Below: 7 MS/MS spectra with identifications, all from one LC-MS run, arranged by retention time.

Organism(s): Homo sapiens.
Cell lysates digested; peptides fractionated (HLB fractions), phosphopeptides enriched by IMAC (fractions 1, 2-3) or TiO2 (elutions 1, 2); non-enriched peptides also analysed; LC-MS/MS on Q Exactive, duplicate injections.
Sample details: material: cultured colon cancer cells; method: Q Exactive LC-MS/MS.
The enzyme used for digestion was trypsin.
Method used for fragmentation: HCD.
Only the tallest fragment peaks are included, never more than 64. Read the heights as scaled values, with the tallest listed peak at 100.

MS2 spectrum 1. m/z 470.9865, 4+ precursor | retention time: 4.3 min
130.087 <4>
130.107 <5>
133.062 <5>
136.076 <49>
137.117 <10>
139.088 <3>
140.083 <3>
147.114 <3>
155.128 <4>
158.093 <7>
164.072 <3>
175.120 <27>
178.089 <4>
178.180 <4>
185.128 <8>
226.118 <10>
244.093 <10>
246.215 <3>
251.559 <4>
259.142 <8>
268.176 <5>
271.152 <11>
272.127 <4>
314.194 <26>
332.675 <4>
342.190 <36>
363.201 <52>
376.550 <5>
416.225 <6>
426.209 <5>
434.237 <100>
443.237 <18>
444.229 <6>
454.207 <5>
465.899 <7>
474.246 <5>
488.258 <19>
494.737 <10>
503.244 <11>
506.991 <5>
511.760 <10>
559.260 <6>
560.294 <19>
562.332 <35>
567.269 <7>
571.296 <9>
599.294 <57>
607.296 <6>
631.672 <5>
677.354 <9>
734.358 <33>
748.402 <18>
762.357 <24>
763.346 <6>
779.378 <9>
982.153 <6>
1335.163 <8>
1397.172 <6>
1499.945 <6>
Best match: RNAEQYKDQADKASTR
Match confidence: very high
Next best: none
Monoisotopic mass: 1879.9137 Da
Matched intensity: 72%
Protein's organism: Homo sapiens
Observed mass: 1879.917 Da
Order not shown by the fragments: R1-N2, E4-Q5, K7-D8, S14-T15
Marked peaks: 175.120 (y1 +R), 363.201 (y3 +ST), 434.237 (y4 +A), 562.332 (y5 +K), 677.354 (y6 +D), 748.402 (y7 +A), 560.294 (y10^2 +KDQ), 271.152 (b2 +RN), 342.190 (b3 +A), 599.294 (b5 +EQ), 762.357 (b6 +Y), 503.244 (b8^2 +KD), 567.269 (b9^2 +Q), 158.093 (y1-NH3), 259.142 (y2-NH3), 416.225 (y4-H2O), 454.207 (b4-NH3), 494.737 (b8-NH3^2), 314.194 (a3), 571.296 (a5), 734.358 (a6), 244.093 (int(DQ)), 136.076 (immonium Y)

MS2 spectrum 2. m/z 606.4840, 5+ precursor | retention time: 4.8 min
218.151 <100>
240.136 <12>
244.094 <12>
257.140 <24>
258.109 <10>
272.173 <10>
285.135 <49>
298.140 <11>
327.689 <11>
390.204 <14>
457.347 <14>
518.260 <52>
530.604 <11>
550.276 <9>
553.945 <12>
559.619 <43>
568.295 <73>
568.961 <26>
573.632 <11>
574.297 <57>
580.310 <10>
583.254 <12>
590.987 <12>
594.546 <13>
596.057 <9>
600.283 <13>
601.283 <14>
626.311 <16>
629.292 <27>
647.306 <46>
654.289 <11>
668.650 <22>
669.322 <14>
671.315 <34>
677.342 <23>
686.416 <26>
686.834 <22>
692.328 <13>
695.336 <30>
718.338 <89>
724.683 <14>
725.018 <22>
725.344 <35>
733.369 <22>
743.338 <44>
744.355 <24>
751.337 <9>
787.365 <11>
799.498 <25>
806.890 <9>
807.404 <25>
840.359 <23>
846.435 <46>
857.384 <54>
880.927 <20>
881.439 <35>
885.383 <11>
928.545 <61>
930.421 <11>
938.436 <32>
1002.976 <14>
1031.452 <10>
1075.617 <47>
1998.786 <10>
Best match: ADAGKEGNNPAENGDAKTDQAQKAEGAGDAK
Match confidence: high
Next best: none
Monoisotopic mass: 3027.3766 Da
Matched intensity: 40%
Protein's organism: Homo sapiens
Observed mass: 3027.384 Da
Order not shown by the fragments: A1-A3, G4-G7, E12-N13, G14-K17, T18-Q22, G26-A27, G28-D29, A30-K31
Marked peaks: 218.151 (y2 +AK), 390.204 (y4 +GD), 518.260 (y6 +GA), 647.306 (y7 +E), 718.338 (y8 +A), 846.435 (y9 +K), 695.336 (y14^2), 880.927 (y18^2), 668.650 (y20^3 +EN), 692.328 (y21^3 +A), 724.683 (y22^3 +P), 258.109 (b3 +ADA), 629.292 (b7), 743.338 (b8 +N), 857.384 (b9 +N), 840.359 (b9-NH3), 654.289 (b14-H2O^2), 244.094 (int(DAG)), 298.140 (int(PAE)), 725.018 (y22^3 isotope)

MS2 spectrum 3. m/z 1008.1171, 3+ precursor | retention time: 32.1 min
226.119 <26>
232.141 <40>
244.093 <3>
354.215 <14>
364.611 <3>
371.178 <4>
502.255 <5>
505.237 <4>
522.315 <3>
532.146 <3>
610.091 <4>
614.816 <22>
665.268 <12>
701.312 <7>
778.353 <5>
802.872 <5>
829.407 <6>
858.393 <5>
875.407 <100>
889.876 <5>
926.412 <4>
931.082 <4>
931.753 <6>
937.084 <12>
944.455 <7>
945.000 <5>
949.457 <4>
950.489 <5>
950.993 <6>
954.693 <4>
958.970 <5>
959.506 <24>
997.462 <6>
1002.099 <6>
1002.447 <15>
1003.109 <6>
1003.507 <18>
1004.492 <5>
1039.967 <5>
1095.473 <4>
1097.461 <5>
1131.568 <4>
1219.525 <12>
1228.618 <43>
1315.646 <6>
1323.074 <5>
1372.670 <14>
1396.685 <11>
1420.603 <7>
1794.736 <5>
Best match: VDQDKDKDC[Carbamidomethyl]SLDC[Carbamidomethyl]AGSPQKPLC[Carbamidomethyl]ASDGR
Match confidence: very high
Next best: none
Monoisotopic mass: 3021.3226 Da
Matched intensity: 67%
Protein's organism: Homo sapiens
Observed mass: 3021.329 Da
Order not shown by the fragments: V1-D6, C9-A14, A23-D25, G26-R27
Marked peaks: 232.141 (y2 +GR), 505.237 (y5 +ASD), 665.268 (y6 +C[Carbamidomethyl]), 778.353 (y7 +L), 875.407 (y8 +P), 1003.507 (y9 +K), 502.255 (y9^2), 1131.568 (y10 +Q), 1228.618 (y11 +P), 614.816 (y11^2), 1315.646 (y12 +S), 1372.670 (y13 +G), 1039.967 (y19^2), 1097.461 (y20^2 +D), 701.312 (b6), 829.407 (b7 +K), 1794.736 (b16), 1002.447 (prec-NH3^3), 226.119 (int(PQ)), 244.093 (int(DQ)), 354.215 (int(PQK)), 371.178 (int(PLC[Carbamidomethyl]))

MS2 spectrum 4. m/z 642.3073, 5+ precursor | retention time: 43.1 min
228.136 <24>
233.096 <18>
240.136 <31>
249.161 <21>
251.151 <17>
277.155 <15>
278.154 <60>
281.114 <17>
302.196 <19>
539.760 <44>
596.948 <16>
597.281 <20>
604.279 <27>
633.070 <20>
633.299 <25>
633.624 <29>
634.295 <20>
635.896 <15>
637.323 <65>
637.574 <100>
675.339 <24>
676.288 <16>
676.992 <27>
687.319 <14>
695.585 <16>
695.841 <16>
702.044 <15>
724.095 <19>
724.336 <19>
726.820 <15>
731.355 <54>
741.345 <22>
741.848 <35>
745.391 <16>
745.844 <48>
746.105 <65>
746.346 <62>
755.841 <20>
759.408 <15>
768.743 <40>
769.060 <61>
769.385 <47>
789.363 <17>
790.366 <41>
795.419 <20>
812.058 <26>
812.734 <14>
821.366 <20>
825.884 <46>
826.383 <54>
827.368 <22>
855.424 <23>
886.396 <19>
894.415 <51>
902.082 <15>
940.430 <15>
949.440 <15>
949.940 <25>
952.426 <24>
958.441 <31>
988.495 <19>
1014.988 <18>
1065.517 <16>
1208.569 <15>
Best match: NLSDSEKELYIQHAKEDETRYHNEMK
Match confidence: high
Next best: none
Monoisotopic mass: 3206.4939 Da
Matched intensity: 33%
Protein's organism: Homo sapiens
Observed mass: 3206.500 Da
Order not shown by the fragments: N1-L2, S3-K7, E8-L9, K15-D17, T19-R20, Y21-E24, M25-K26
Marked peaks: 278.154 (y2 +MK), 821.366 (y6), 539.760 (y8^2 +TR), 604.279 (y9^2 +E), 790.366 (y12^2 +KED), 825.884 (y13^2 +A), 894.415 (y14^2 +H), 958.441 (y15^2 +Q), 1014.988 (y16^2 +I), 676.992 (y16^3), 731.355 (y17^3 +Y), 812.058 (y19^3 +EL), 228.136 (b2 +NL), 1065.517 (b18^2), 949.440 (y15-H2O^2), 949.940 (y15-NH3^2), 1208.569 (y19-H2O^2), 826.383 (y13^2 isotope)

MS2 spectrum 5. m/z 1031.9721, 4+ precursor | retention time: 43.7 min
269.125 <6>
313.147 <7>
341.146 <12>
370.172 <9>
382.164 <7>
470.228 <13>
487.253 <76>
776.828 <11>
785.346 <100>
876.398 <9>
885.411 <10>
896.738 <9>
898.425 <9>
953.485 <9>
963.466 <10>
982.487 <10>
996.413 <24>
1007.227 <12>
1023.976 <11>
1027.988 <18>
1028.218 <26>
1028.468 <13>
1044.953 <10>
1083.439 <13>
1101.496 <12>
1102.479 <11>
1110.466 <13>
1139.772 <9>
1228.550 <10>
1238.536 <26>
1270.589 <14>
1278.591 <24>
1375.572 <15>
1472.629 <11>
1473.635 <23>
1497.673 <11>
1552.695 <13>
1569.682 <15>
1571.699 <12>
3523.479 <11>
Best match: TPNGPNIDKKEEDLEDKNNFGAEPPHQNGEC[Carbamidomethyl]YPNEK
Match confidence: high
Next best: none
Monoisotopic mass: 4123.8454 Da
Matched intensity: 52%
Protein's organism: Homo sapiens
Observed mass: 4123.859 Da
Order not shown by the fragments: T1-N3, P5-D16, K17-E23, H26-Q27, G29-Y32, P33-K36
Marked peaks: 487.253 (y4), 996.413 (y8), 1110.466 (y9 +N), 1375.572 (y11 +HQ), 1472.629 (y12 +P), 1569.682 (y13 +P), 785.346 (y13^2), 313.147 (b3 +TPN), 370.172 (b4 +G), 898.425 (b16^2), 1278.591 (b23^2), 470.228 (y4-NH3), 776.828 (y13-NH3^2), 269.125 (int(PNG)), 341.146 (int(PNE))

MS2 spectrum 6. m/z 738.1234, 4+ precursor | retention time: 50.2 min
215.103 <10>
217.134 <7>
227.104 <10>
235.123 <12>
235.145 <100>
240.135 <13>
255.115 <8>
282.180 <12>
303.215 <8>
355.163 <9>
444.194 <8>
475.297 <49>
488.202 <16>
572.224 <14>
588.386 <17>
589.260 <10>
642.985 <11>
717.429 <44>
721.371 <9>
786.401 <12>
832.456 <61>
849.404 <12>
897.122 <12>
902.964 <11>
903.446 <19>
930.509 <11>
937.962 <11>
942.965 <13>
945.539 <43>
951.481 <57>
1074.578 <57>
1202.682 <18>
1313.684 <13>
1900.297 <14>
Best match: YVDEKDVAKPSEEEQKELDEITAKR
Match confidence: high
Next best: none
Monoisotopic mass: 2948.4615 Da
Matched intensity: 73%
Protein's organism: Homo sapiens
Observed mass: 2948.464 Da
Order not shown by the fragments: Y1-V7, A8-K9, P10-Q15, T22-A23, K24-R25
Marked peaks: 303.215 (y2 +KR), 475.297 (y4 +TA), 588.386 (y5 +I), 717.429 (y6 +E), 832.456 (y7 +D), 945.539 (y8 +L), 1074.578 (y9 +E), 1202.682 (y10 +K), 951.481 (y16^2), 849.404 (b7), 786.401 (y13-NH3^2), 942.965 (y16-NH3^2), 235.145 (a2), 215.103 (int(VD)), 488.202 (int(DEKD)), 572.224 (int(PSEEE))

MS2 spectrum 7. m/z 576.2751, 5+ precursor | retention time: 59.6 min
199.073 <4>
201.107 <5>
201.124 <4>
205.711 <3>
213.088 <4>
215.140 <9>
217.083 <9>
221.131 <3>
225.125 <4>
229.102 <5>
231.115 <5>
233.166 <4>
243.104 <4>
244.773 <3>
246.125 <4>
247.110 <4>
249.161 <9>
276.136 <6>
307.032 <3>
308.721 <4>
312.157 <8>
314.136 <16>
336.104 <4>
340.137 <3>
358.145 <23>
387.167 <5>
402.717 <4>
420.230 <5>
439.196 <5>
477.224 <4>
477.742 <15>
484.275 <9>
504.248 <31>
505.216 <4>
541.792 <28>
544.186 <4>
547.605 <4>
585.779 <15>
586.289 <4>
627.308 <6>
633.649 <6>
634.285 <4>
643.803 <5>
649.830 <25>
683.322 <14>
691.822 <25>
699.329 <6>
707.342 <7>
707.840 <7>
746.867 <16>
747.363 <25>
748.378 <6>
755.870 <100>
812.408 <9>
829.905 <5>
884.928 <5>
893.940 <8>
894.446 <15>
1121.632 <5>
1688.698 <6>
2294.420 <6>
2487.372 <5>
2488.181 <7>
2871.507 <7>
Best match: ELSEPMEFQYLPDTDDRHRIEEK
Match confidence: high
Next best: none
Monoisotopic mass: 2876.3287 Da
Matched intensity: 65%
Protein's organism: Homo sapiens
Observed mass: 2876.339 Da
Order not shown by the fragments: E1-Q9, T14-D15, R17-K23
Marked peaks: 484.275 (y7^2), 541.792 (y8^2 +D), 649.830 (y10^2 +TD), 707.342 (y11^2 +D), 755.870 (y12^2 +P), 504.248 (y12^3), 812.408 (y13^2 +L), 893.940 (y14^2 +Y), 746.867 (y12-H2O^2), 747.363 (y12-NH3^2), 884.928 (y14-H2O^2), 225.125 (b2-H2O), 312.157 (b3-H2O), 215.140 (a2), 199.073 (int(SE-H2O)), 201.107 (int(PM-CO)), 201.124 (int(LS)), 213.088 (int(PD)), 217.083 (int(SE)), 229.102 (int(PM)), 276.136 (int(FQ)), 314.136 (int(SEP)), 340.137 (int(EPM-H2O)), 358.145 (int(EPM)), 387.167 (int(DDR)), 439.196 (int(FQY)), 505.216 (int(PMEF)), 707.840 (y11^2 isotope), 894.446 (y14^2 isotope)